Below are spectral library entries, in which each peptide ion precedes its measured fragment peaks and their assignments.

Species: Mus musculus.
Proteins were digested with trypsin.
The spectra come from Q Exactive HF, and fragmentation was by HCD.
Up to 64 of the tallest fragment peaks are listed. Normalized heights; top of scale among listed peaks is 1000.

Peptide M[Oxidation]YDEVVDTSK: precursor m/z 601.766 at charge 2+
BEGIN PEAKS
- 101.072 -- 238
- 102.056 -- 129 = immonium E
- 110.072 -- 153
- 129.066 -- 129
- 129.103 -- 494 = y1-H2O
- 130.087 -- 217 = y1-NH3
- 133.061 -- 298
- 136.076 -- 535 = immonium Y
- 147.113 -- 479 = y1
- 157.134 -- 126
- 175.119 -- 422
- 185.129 -- 122
- 204.135 -- 223
- 219.113 -- 405
- 227.067 -- 145
- 234.145 -- 238 = y2
- 235.144 -- 282
- 240.098 -- 111
- 244.093 -- 374
- 258.109 -- 112
- 260.197 -- 106
- 272.172 -- 159
- 275.172 -- 113
- 283.112 -- 1000 = a2
- 288.203 -- 166
- 290.081 -- 205
- 311.106 -- 280 = b2
- 319.162 -- 233
- 335.193 -- 403 = y3
- 344.146 -- 102 = internal DEV
- 399.151 -- 104
- 426.134 -- 191 = b3
- 441.173 -- 107
- 450.220 -- 431 = y4
- 469.241 -- 97
- 487.251 -- 586
- 492.242 -- 107
- 500.230 -- 148
- 517.310 -- 222
- 533.241 -- 166
- 549.289 -- 502 = y5
- 555.177 -- 115 = b4
- 569.768 -- 578 = p-CH4SO^2
- 584.314 -- 125
- 593.310 -- 107
- 646.353 -- 523
- 648.357 -- 351 = y6
- 655.305 -- 191
- 742.409 -- 103
- 745.421 -- 392
- 759.389 -- 107 = y7-H2O
- 777.400 -- 299 = y7
- 784.469 -- 108
- 801.411 -- 227
- 818.368 -- 225
- 846.470 -- 215
- 885.432 -- 126
- 889.406 -- 269
- 892.427 -- 722 = y8
- 938.450 -- 134
- 943.492 -- 149
- 960.513 -- 410
- 1055.490 -- 195 = y9
- 1065.475 -- 186
END PEAKS
Certainty: high, 99%